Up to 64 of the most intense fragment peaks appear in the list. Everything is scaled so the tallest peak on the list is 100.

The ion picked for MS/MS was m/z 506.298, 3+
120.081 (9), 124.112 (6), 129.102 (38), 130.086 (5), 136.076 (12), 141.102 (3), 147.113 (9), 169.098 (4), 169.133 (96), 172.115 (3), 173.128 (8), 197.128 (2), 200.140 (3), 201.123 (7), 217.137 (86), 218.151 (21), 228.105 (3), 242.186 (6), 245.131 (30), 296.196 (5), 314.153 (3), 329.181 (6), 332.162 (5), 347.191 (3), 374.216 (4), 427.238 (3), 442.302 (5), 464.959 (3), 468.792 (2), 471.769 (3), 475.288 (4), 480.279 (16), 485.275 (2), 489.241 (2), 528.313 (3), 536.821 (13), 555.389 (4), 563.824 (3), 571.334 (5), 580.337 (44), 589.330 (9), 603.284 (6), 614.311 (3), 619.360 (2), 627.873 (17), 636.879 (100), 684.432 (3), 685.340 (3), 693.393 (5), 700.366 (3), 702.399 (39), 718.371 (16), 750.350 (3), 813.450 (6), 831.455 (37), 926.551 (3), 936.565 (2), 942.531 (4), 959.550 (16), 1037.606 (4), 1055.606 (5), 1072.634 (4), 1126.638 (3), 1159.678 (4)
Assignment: LMLSLKLENKEAK (0.99)
PTMs: none
Chemical formula: C67H121N17O20S
Share of listed intensity explained: 74%
From protein: T-cell surface glycoprotein CD4 (CD4, P01730)
Observed mass: 1515.872 Da
Peaks accounted for: 147.113 y1, 218.151 y2, 347.191 y3, 475.288 y4, 589.330 y5, 718.371 y6, 831.455 y7, 959.550 y8, 480.279 y8++, 1072.634 y9, 536.821 y9++, 580.337 y10++, 636.879 y11++, 702.399 y12++, 245.131 b2, 129.102 y1-H2O, 130.086 y1-NH3, 200.140 y2-H2O, 201.123 y2-NH3, 329.181 y3-H2O, 700.366 y6-H2O, 813.450 y7-H2O, 942.531 y8-NH3, 471.769 y8-NH3++, 1055.606 y9-NH3, 528.313 y9-NH3++, 571.334 y10-H2O++, 627.873 y11-H2O++, 693.393 y12-H2O++, 427.238 b4-H2O, 217.137 a2, 242.186 internal LK, 314.153 internal MLS-H2O, 332.162 internal MLS, 442.302 internal LSLK, 485.275 internal KLEN

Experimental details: The sample was prepared from Homo sapiens. Proteolytic enzyme: trypsin. Precursors were fragmented using HCD.